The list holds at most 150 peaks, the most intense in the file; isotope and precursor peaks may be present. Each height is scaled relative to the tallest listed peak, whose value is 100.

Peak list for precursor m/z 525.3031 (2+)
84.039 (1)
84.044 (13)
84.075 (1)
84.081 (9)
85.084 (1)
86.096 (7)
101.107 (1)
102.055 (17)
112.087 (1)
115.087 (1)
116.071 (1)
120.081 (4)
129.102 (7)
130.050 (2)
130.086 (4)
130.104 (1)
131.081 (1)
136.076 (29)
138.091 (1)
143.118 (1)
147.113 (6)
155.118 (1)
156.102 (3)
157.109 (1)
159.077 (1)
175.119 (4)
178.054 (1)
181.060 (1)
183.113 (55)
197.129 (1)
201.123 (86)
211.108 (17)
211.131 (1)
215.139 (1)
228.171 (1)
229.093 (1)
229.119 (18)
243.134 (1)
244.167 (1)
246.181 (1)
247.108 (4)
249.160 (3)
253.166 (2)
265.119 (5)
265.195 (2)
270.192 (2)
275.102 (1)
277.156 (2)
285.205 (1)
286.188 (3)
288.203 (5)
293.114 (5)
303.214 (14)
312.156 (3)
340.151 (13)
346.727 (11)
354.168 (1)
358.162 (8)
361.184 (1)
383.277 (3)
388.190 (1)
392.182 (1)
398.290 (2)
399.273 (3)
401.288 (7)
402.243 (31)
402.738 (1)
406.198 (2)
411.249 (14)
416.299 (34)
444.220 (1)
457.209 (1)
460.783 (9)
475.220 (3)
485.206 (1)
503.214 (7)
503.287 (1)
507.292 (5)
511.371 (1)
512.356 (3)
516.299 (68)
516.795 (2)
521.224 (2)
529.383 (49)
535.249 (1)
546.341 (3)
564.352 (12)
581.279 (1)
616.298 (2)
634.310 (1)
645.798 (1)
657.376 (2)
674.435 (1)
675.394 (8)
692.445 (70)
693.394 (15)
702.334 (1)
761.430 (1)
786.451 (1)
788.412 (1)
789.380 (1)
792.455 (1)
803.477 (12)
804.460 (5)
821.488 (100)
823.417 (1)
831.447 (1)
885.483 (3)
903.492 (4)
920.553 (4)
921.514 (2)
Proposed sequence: EVEYLLRK (0.99)
Precursor mass error: -0.0 ppm
Intensity explained: 81%
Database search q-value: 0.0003
Order not shown by the fragments: none
Assigned peaks:
ion	m/z
y6	821.49
a2	201.12
y5	692.45
precursor-H2O^2	516.30
y4	529.38
y3	416.30
y6-H2O^2	402.24
Y immonium	136.08
b2	229.12
a1	102.06
b2-H2O	211.11
y2	303.21
y6^2	411.25
E-H2O immonium	84.04
b3-H2O	340.15
y6-H2O	803.48
y5^2	346.73
y7^2	460.78
K-NH3 immonium	84.08
b3	358.16
y1-H2O	129.10
b4-H2O	503.21
L/I immonium	86.10
y1	147.11
internal-EY-CO	265.12
internal-EY	293.11
y6-NH3	804.46
b7	903.49
y1-NH3	130.09
y7	920.55
b7-H2O	885.48
y3-NH3	399.27
y4-NH3	512.36
internal-YL-CO	249.16
y2-NH3	286.19
internal-YLLR	546.34
internal-LLR	383.28
internal-LR	270.19
y3-H2O	398.29
internal-EYL	406.20
b5-H2O	616.30
internal-YL	277.16
b4	521.22
y4^2	265.20
internal-EY-H2O	275.10
y4-H2O	511.37
y2-H2O	285.21
internal-EYL-H2O	388.19
y6-NH3^2	402.74
K-NH3 immonium 13C	85.08
b5	634.31
K immonium	101.11
internal-VEY	392.18
R-NH3 immonium	112.09
y1-H2O 13C	130.10

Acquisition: Origin (species): Lathyrus oleraceus. The sample: material: chloroplast membrane fraction; extract: sucrose gradient membrane fraction, in-gel tryptic digest. The digesting enzyme was trypsin. The peptides were measured on Orbitrap Eclipse.